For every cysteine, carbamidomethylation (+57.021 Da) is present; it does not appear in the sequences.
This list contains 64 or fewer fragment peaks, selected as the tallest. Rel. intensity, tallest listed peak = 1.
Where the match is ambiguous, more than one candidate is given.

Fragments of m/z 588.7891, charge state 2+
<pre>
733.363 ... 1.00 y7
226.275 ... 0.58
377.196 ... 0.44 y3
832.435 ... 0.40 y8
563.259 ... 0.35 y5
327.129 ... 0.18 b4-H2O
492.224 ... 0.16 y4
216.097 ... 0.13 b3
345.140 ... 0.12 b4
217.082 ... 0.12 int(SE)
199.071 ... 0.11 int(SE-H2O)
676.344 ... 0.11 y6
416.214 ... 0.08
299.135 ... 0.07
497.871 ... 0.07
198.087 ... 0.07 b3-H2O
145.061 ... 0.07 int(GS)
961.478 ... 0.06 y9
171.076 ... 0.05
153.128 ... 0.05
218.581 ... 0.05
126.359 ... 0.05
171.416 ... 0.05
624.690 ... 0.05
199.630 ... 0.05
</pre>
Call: AGSEVGLAN[+0.9840]AMR
ID confidence: very high, 99%
Calculated monoisotopic mass: 1175.5605 Da
Precursor error: +2.7 ppm
Bond coverage: 7 of 11
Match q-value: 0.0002
Measured neutral mass: 1175.564 Da

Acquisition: The study's record names Synechocystis sp. PCC 6803 and Chlamydomonas reinhardtii. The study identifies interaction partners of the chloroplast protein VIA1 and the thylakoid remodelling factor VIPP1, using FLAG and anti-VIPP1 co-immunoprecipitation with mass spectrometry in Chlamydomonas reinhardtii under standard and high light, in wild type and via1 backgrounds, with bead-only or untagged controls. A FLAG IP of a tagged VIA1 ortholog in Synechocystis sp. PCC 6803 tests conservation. Sample conditions: extract: co-immunoprecipitation eluate, in-gel trypsin digest. Enzymatic digestion was performed using trypsin. Fragment ions were generated by HCD.